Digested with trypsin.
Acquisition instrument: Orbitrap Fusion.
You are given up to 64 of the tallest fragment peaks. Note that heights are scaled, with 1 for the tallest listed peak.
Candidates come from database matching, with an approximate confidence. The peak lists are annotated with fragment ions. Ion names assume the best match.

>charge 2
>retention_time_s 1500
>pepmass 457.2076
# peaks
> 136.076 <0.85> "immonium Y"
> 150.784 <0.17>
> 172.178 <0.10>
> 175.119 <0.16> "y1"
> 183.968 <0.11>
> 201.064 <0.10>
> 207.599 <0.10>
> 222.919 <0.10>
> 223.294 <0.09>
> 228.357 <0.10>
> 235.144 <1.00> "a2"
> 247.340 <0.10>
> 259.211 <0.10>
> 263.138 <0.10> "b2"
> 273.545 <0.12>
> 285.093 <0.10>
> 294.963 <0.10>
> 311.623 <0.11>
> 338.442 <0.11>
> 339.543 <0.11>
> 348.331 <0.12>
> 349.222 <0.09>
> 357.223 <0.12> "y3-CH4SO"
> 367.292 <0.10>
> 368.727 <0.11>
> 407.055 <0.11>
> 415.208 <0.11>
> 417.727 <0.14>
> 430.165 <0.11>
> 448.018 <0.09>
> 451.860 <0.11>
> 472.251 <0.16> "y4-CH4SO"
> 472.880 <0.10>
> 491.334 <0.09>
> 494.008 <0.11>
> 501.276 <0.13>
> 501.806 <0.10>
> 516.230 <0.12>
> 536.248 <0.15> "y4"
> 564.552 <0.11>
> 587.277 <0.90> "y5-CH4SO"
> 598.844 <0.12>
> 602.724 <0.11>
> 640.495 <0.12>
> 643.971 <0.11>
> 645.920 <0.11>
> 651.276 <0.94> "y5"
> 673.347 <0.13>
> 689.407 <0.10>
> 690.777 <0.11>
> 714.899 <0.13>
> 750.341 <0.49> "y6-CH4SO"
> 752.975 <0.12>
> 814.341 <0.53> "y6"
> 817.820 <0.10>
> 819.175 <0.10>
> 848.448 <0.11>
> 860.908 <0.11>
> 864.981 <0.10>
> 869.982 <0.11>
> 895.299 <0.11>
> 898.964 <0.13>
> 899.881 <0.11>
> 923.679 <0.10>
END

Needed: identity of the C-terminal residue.
R = arginine.

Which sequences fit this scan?
VYDDM(+15.99)VR
Chance of being right: 99%

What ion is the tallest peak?
The signal at m/z 235.144 is annotated a2: the first 2 residues (VY), charge 1+, minus CO.

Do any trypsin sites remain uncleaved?
Zero.

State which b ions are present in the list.
b2.

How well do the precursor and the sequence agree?
We calculate m/z 457.2078, so the error is -0.5 ppm.